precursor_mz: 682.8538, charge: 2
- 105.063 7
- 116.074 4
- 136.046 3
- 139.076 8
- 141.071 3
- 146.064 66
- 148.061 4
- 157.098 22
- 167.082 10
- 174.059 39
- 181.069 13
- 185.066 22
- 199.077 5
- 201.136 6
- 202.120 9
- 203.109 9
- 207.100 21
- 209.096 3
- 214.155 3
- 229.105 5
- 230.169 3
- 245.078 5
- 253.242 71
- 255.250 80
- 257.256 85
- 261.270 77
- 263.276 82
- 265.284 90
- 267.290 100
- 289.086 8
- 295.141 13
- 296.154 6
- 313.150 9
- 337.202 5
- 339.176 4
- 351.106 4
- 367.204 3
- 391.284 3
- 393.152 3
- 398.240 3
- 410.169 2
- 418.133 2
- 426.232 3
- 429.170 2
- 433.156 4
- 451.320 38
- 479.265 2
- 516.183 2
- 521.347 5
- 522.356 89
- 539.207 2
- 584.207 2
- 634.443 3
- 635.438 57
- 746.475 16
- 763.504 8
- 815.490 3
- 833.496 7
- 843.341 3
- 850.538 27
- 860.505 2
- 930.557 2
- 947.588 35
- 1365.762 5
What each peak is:
451.320	y1 +K(+304.21)
522.356	y2 +A
635.438	y3 +L
763.504	y4 +Q
850.538	y5 +S
947.588	y6 +P
174.059	b1 +(+42.01)-M
289.086	b2 +D
418.133	b3 +E
843.341	b7
746.475	y4-NH3
833.496	y5-NH3
930.557	y6-NH3
584.207	b5-H2O
146.064	a1
295.141	int. PSQ-H2O
313.150	int. PSQ
Assignment: (+42.01)-MDEPSQLAK(+304.21), very high
PTMs: acetylation on the N-terminus and a TMTpro tag on K9 | Monoisotopic mass: 1363.6978 Da | Mass error: -3.5 ppm | Explained intensity: 34% | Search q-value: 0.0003

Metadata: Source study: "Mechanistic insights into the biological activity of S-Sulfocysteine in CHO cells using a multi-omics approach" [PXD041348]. This sample is of Cricetulus griseus origin. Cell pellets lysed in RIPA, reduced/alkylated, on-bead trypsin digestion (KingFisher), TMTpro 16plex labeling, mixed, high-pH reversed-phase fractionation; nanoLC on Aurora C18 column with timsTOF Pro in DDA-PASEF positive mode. Recorded for this sample: run type: fraction series; strain: CHO-K1 GS; material: cells; extract: tryptic peptides, high pH reversed-phase fraction; fraction: fraction 1. The protease used was trypsin. For these measurements the instrument was timsTOF Pro.